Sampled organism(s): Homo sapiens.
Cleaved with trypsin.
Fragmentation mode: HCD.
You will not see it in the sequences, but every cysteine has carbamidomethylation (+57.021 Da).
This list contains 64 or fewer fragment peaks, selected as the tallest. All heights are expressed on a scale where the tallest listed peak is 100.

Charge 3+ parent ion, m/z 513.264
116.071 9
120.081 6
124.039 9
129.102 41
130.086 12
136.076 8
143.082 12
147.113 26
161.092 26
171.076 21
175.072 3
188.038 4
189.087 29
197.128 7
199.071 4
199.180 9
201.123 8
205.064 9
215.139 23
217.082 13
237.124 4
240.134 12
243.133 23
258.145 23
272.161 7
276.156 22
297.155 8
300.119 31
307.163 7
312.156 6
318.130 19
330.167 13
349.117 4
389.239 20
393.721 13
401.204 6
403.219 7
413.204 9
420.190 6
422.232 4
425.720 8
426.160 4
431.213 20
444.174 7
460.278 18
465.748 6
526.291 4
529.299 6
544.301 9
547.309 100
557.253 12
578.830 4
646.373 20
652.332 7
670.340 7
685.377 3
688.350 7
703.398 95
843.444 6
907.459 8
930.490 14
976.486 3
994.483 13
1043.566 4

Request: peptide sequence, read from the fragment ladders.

The precursor, m/z 513.264 with charge state 3+, has neutral mass 1536.770 Da.

The y series goes from the C-terminus, and its starting value is water plus a proton (19.018):
y1 147.113: +128.095 = K
y2 276.156: +129.043 = E
y3 389.239: +113.083 = L/I
y4 460.278: +71.039 = A
y5 547.309: +87.031 = S
y6 646.373: +99.064 = V
y7 703.398: +57.025 = G
y9 907.459: +204.061 = a mass that would fit G + M(+15.99)
y10 994.483: +87.024 = S
Spacing between the final y ion and MH+: 543.29 = residues not identified by this step

From a start of one proton (1.007), the b ions read from the N-terminal end:
b2 189.087: +188.080 = a mass that would fit G + M, or S + T
b3 318.130: +129.043 = E
b4 431.213: +113.083 = L/I
b5 544.301: +113.088 = L/I
b7 688.350: +144.049 = a mass that would fit G + S

Given the precursor mass, the b ion at 688.350 and the y ion at 907.459 break bonds that are 57.02 apart: G
Given the precursor mass, the b ion at 688.350 and the y ion at 703.398 break bonds that are 147.04 apart: M(+15.99)

These steps get as far as [188.080]ELLSGM(+15.99)GVSALEK, leaving the gaps open. I and L are not distinguished.

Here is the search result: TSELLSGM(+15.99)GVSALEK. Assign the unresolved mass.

188.080: TS, 188.080 by calculation
Whole peptide: calculated 1536.771 Da, measured 1536.770.

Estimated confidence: 0.99
Matched peaks: 547.309 = y5, 703.398 = y7, 129.102 = y1-H2O, 300.119 = b3-H2O, 189.087 = b2, 147.113 = y1, 161.092 = a2, 215.139 = internal-EL-CO, 258.145 = y2-H2O, 243.133 = internal-EL, 276.156 = y2, 171.076 = b2-H2O, 431.213 = b4, 389.239 = y3, 646.373 = y6, 318.130 = b3, 460.278 = y4, 930.490 = y10-CH4SO, 994.483 = y10, 330.167 = internal-SEL, 217.082 = internal-SE, 393.721 = y8-CH4SO^2+, 130.086 = y1-NH3, 544.301 = b5, 413.204 = b4-H2O, 205.064 = internal-GM(+15.99), 201.123 = internal-LS, 907.459 = y9, 425.720 = y8^2+, 272.161 = internal-SAL, 688.350 = b7, 403.219 = a4, 670.340 = b7-H2O, 312.156 = internal-SEL-H2O, 401.204 = internal-SALE, 529.299 = y5-H2O, 199.071 = internal-SE-H2O, 526.291 = b5-H2O, 349.117 = internal-SGM(+15.99)G